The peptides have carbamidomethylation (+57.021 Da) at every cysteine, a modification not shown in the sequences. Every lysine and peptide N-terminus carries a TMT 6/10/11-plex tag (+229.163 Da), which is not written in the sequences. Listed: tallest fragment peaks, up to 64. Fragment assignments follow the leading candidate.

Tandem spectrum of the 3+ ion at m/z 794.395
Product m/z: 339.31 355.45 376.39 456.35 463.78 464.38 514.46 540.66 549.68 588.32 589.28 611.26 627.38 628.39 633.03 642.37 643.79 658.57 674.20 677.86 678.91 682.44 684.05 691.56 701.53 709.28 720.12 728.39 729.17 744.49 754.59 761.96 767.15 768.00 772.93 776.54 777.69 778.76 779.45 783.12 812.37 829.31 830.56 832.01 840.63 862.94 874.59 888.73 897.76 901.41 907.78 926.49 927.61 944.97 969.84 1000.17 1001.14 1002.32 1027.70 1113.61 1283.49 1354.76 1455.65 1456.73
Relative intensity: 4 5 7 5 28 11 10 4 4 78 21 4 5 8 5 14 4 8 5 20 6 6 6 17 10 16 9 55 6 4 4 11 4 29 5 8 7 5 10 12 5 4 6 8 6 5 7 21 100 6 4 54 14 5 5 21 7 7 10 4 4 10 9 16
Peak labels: 376.39 (y1 +K); 588.32 (y3 +PD); 701.53 (y4 +L); 926.49 (y6 +PQ); 463.78 (y6^2+); 1027.70 (y7 +T); 514.46 (y7^2+); 691.56 (y10^2+ +PWA); 1283.49 (b9); 642.37 (b9^2+); 1354.76 (b10 +A); 677.86 (b10^2+); 1455.65 (b11 +T); 728.39 (b11^2+); 897.76 (b14^2+ +PQL); 768.00 (b12-H2O^2+); 832.01 (b13-H2O^2+); 888.73 (y13^2+ or b14-H2O^2+); 589.28 (y3 M+1); 927.61 (y6 M+1)
Interpretation: GSMTM(+15.99)SCPWATPQLPDK
Reliability: 0.80
Other possibilities: GSM(+15.99)TMSCPWATPQLPDK - 0.20
Species: Mus musculus; Observed mass: 2380.163 Da

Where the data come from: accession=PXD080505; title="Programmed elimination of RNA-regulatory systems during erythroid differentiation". The study's record names Homo sapiens and Mus musculus. Recorded for this sample: material: sorted blood reticulocytes; method: TMT multiplexed, SPS-MS3 with FAIMS; fraction: BPRP fraction 08. The proteins underwent trypsin digestion. Fragmentation | CID. Fragments were measured at unit resolution, so match them within 0.5 m/z.